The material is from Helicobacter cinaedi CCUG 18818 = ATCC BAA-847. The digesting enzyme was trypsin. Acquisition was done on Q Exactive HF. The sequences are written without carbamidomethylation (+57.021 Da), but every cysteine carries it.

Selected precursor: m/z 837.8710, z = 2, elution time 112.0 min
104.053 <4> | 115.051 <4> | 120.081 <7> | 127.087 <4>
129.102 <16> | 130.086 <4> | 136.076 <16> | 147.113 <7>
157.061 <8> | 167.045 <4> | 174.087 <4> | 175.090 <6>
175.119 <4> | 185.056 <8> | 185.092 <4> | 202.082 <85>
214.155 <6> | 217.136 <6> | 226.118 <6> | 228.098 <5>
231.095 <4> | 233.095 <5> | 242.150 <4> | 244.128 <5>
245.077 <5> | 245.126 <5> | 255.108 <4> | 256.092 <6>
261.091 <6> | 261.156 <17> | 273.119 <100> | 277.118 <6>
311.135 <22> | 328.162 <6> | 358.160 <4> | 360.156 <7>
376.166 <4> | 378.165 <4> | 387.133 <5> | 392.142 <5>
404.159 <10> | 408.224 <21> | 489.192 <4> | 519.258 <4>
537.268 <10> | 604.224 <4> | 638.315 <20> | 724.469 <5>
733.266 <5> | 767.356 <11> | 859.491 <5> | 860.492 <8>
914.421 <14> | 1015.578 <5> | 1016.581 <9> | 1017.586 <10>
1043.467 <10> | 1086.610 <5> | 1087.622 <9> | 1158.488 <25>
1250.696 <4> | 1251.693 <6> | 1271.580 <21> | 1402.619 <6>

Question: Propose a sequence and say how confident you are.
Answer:
1. SNAMLDEFETEFNK (0.99)

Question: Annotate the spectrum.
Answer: b3 273.119; b2 202.082; y9 1158.488; y3 408.224; y10 1271.580; y5 638.315; y2 261.156; y1-H2O 129.102; y7 914.421; y6 767.356; y8 1043.467; y4 537.268; b4 404.159; b2-NH3 185.056; immonium F 120.081; int MLD 360.156; y1 147.113; y11 1402.619; b3-NH3 256.092; int EF 277.118; b4-NH3 387.133; y2-NH3 244.128; int DEF 392.142; int DE 245.077; a3 245.126; int LDE 358.160; int FET 378.165; b3-H2O 255.108; y4-H2O 519.258; a2 174.087; a4 376.166; immonium M 104.053; y1-NH3 130.086